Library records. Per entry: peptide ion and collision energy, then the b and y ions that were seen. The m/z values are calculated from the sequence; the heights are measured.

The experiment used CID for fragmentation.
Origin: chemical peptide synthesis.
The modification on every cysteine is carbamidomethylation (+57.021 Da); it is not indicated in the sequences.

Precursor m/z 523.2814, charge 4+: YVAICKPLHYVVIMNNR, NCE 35
(609.996,100) <y15^3>
(722.394,46) <b12^2>
(778.937,28) <b13^2>
(534.245,19) <y4>
(403.205,16) <y3>
(448.909,13) <b11^3>
(481.932,12) <b12^3>
(647.329,11) <y5>
(672.860,10) <b11^2>
(643.018,9) <y16^3>
(263.139,6) <b2>
(746.398,6) <y6>
(473.265,5) <b8^2>
(541.794,5) <b9^2>
(324.168,4) <y5^2>
(267.626,3) <y4^2>
(586.316,3) <y14^3>
(623.326,3) <b10^2>
(373.703,2) <y6^2>
(415.886,2) <b10^3>
(504.768,2) <y8^2>
(678.366,2) <y11^2>
(548.622,1) <y13^3>
(844.457,1) <b14^2>
(845.466,1) <y7>

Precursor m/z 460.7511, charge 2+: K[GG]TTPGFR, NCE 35
(476.262,100) <y4>
(577.309,87) <y5>
(445.241,80) <b3>
(344.193,28) <b2>
(678.357,15) <y6>
(175.119,9) <y1>
(542.293,8) <b4>
(300.161,7) <b5^2>
(379.209,7) <y3>
(746.383,4) <b6>
(339.682,3) <y6^2>
(373.695,3) <b6^2>
(271.650,2) <b4^2>
(322.187,2) <y2>
(289.158,1) <y5^2>
(599.315,1) <b5>

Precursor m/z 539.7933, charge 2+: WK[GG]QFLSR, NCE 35
(650.362,100) <y5>
(522.303,59) <y4>
(429.224,19) <b2>
(375.235,16) <y3>
(262.151,13) <y2>
(446.754,11) <y6^2>
(175.119,10) <y1>
(817.436,10) <b5>
(409.221,6) <b5^2>
(452.737,6) <b6^2>
(557.283,6) <b3>
(704.351,6) <b4>
(892.500,6) <y6>
(904.468,4) <b6>

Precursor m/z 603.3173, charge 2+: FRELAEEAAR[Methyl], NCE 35
(902.458,100) <y8>
(1017.500,84) <b9>
(875.426,67) <b7>
(773.415,63) <y7>
(660.331,61) <y6>
(460.251,58) <y4>
(746.383,54) <b6>
(331.209,42) <y3>
(189.135,32) <y1>
(589.294,32) <y5>
(946.463,30) <b8>
(304.177,29) <b2>
(546.303,23) <b4>
(433.219,21) <b3>
(529.783,21) <y9^2>
(617.341,14) <b5>
(260.172,12) <y2>
(473.735,9) <b8^2>
(1058.559,7) <y9>
(451.733,4) <y8^2>
(373.695,3) <b6^2>
(295.151,2) <y5^2>
(309.174,2) <b5^2>
(387.211,2) <y7^2>
(438.217,2) <b7^2>
(509.254,2) <b9^2>

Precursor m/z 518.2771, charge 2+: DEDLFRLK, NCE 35
(460.764,100) <y7^2>
(563.366,64) <y4>
(396.242,57) <y6^2>
(791.477,56) <y6>
(360.104,52) <b3>
(676.450,49) <y5>
(889.441,25) <b7>
(245.077,23) <b2>
(416.298,23) <y3>
(776.357,20) <b6>
(338.729,17) <y5^2>
(473.188,9) <b4>
(260.197,6) <y2>
(445.224,5) <b7^2>
(388.682,3) <b6^2>
(620.256,1) <b5>

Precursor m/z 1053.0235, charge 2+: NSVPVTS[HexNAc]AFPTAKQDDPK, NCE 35
(1861.881,100) <b16>
(801.410,79) <y7>
(999.511,49) <y9>
(952.486,48) <y16^2>
(902.458,39) <y8>
(1146.579,26) <y10>
(1804.896,13) <y15>
(873.931,10) <b15^2>
(1304.637,10) <b11>
(996.002,9) <y17^2>
(1217.616,8) <y11>
(804.891,7) <y13^2>
(1746.854,7) <b15>
(474.219,4) <y4>
(730.373,4) <y6>
(854.425,4) <y14^2>
(931.444,4) <b16^2>
(959.468,4) <b8>
(1608.775,4) <y13>
(602.278,3) <y5>
(359.193,2) <y3>
(888.431,2) <b7>
(1503.769,2) <b13>

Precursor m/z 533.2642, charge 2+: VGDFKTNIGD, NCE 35
(875.462,100) <b8>
(466.745,44) <b9^2>
(909.431,38) <y8>
(647.336,34) <y6>
(966.453,33) <y9>
(794.404,32) <y7>
(191.066,29) <y2>
(932.484,26) <b9>
(762.378,25) <b7>
(272.124,21) <b3>
(419.193,19) <b4>
(648.335,15) <b6>
(438.235,12) <b8^2>
(519.241,12) <y5>
(547.287,10) <b5>
(304.150,8) <y3>
(455.219,7) <y8^2>
(418.193,6) <y4>
(483.730,5) <y9^2>
(157.097,4) <b2>
(381.693,2) <b7^2>
(397.706,1) <y7^2>

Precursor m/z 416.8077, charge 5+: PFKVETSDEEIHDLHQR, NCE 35
(277.164,100) <y4^2>
(403.207,66) <y6^2>
(509.904,63) <b13^3>
(306.835,52) <y7^3>
(452.724,33) <b8^2>
(460.216,29) <y11^3>
(303.178,28) <y2>
(220.622,26) <y3^2>
(459.749,22) <y7^2>
(517.245,19) <b9^2>
(581.767,17) <b10^2>
(269.140,16) <y6^3>
(524.270,16) <y8^2>
(440.236,12) <y3>
(646.305,11) <y10^2>
(392.863,10) <y9^3>
(334.677,9) <y5^2>
(395.211,8) <b7^2>
(668.347,8) <y5>
(588.791,7) <y9^2>
(351.695,6) <b6^2>
(471.561,6) <b12^3>
(553.320,6) <y4>
(175.119,5) <y1>
(245.128,5) <b2>
(301.171,5) <b5^2>
(740.345,5) <y12^2>
(349.849,4) <y8^3>
(373.223,4) <b3>
(431.206,4) <y10^3>
(472.292,4) <b4>
(493.899,4) <y12^3>
(547.598,4) <b14^3>
(185.112,3) <y4^3>
(601.334,3) <b5>
(689.821,3) <y11^2>
(223.454,2) <y5^3>
(569.936,2) <y14^3>
(593.285,2) <b15^3>
(638.309,2) <b11^2>
(702.382,2) <b6>
(805.406,2) <y6>
(147.417,1) <y3^3>
(536.913,1) <y13^3>
(661.657,1) <y16^3>
(764.352,1) <b13^2>
(789.414,1) <b7>
(904.441,1) <b8>
(918.490,1) <y7>

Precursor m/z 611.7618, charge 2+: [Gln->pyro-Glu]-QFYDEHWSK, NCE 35
(482.712,100) <y7^2>
(557.283,92) <y4>
(801.353,91) <y6>
(420.224,90) <y3>
(686.326,89) <y5>
(803.299,76) <b6>
(989.379,41) <b7>
(1076.411,37) <b8>
(279.145,31) <y4^2>
(234.145,27) <y2>
(537.198,27) <b4>
(401.180,21) <y6^2>
(422.171,18) <b3>
(538.709,16) <b8^2>
(964.416,15) <y7>
(402.153,8) <b6^2>
(556.246,6) <y8^2>
(343.666,5) <y5^2>
(259.108,4) <b2>
(666.241,4) <b5>
(495.193,1) <b7^2>

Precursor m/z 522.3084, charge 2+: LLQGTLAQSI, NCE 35
(513.303,100) <b5>
(626.387,17) <b6>
(825.483,17) <b8>
(418.230,16) <y4>
(531.314,16) <y5>
(697.424,10) <b7>
(689.383,9) <y7>
(219.134,8) <y2>
(347.193,8) <y3>
(912.515,8) <b9>
(355.234,6) <b3>
(227.175,2) <b2>
(412.255,1) <b4>
(632.361,1) <y6>
(817.441,1) <y8>

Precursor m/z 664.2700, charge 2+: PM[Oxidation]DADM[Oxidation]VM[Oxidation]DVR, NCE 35
(274.187,100) <y2>
(1054.353,95) <b9>
(782.354,45) <y6>
(1083.445,40) <y9>
(546.186,35) <b5>
(897.380,20) <y7>
(536.250,15) <y4>
(615.744,15) <y10^2>
(245.095,10) <b2>
(360.122,10) <b3>
(431.159,10) <b4>
(635.318,10) <y5>
(968.418,10) <y8>
(389.214,5) <y3>
(792.290,5) <b7>